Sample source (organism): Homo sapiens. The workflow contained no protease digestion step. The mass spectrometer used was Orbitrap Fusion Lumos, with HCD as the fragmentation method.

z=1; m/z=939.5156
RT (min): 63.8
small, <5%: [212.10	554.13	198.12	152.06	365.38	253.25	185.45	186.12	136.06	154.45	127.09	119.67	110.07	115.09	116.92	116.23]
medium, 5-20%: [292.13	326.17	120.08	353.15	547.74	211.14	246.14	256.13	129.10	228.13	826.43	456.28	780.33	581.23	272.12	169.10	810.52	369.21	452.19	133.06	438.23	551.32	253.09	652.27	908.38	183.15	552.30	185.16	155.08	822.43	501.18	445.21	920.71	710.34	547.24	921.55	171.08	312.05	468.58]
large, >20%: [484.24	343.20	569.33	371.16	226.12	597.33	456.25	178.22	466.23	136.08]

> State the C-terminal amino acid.
Valine, i.e. V.

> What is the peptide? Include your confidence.
#1 IPASDLPQV (confidence 0.99)

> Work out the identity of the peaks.
183.15 [a2]; 211.14 [b2]; 228.13 [y2-H2O]; 246.14 [y2]; 256.13 [int PAS]; 326.17 [int DLP]; 343.20 [y3]; 369.21 [b4]; 371.16 [int PASD]; 456.25 [a5]; 456.28 [y4]; 466.23 [b5-H2O]; 484.24 [b5]; 569.33 [a6]; 597.33 [b6]; 822.43 [b8]; 826.43 [y8]

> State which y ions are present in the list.
y2, y3, y4 and y8.